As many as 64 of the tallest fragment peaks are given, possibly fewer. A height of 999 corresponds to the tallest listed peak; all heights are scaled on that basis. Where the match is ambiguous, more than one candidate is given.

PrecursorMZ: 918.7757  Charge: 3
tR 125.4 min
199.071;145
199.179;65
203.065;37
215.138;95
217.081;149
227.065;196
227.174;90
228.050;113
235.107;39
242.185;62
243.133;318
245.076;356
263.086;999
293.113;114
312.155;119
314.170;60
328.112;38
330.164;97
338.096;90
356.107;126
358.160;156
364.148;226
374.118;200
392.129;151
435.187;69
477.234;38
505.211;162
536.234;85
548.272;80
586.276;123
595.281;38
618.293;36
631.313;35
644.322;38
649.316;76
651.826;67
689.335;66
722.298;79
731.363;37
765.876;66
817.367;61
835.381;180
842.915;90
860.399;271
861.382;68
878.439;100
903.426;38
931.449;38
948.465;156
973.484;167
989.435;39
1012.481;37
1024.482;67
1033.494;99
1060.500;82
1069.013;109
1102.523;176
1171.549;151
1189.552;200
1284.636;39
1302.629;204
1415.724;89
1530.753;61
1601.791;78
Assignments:
263.086,y2 +DE
392.129,y3 +E
505.211,y4 +L
618.293,y5 +L
689.335,y6 +A
242.185,b2 +IK
644.322,b6
731.363,b7 +S
860.399,b8 +E
973.484,b9 +L
1102.523,b10 +E
1189.552,b11 +S
595.281,b11^2
1302.629,b12 +L
651.826,b12^2
1415.724,b13 +L
1530.753,b14 +D
765.876,b14^2
1601.791,b15 +A
1033.494,b19^2
1069.013,b20^2 +A
245.076,y2-H2O
374.118,y3-H2O
1171.549,b11-H2O
586.276,b11-H2O^2
1284.636,b12-H2O
842.915,b16-H2O^2
878.439,b17-H2O^2
1024.482,b19-H2O^2
1060.500,b20-NH3^2
199.071,internal-ES-H2O
199.179,internal-LL-CO
203.065,internal-SD
215.138,internal-EL-CO
217.081,internal-ES
227.174,internal-LL
235.107,internal-AY
243.133,internal-EL
293.113,internal-YE
312.155,internal-SEL-H2O
314.170,internal-EAL
330.164,internal-SEL
358.160,internal-LED
364.148,internal-AYE
435.187,internal-AYEA
477.234,internal-YEAL
Peptide matches: {"IKASDESELESLLDATAYEALLEDE": "high, 99%"}
Mods: none | Formula: C118H188N26O49 | Calculated mass: 2753.3018 Da | Intensity explained: 80% | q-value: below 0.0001 | From protein: Glycine cleavage system H protein (gcvH, P0A6U0) | Position in protein: 105-129 | Precursor neutral mass: 2753.305 Da | Residues the ladder does not order: I1-K2, A3-E6, T16-E19, D24-E25

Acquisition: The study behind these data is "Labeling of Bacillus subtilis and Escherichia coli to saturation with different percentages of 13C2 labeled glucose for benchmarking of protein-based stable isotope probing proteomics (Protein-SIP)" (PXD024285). The study's record names Escherichia coli and Bacillus subtilis subsp. subtilis 6051-HGW. Recorded for this sample: strain: K12; material: cells; medium: M9 minimal medium with glucose; treatment: glucose-2-13C labeling; dose: 0% 13C2 glucose (natural abundance). Protease: trypsin. Instrument: Q Exactive Plus (fragmentation by HCD).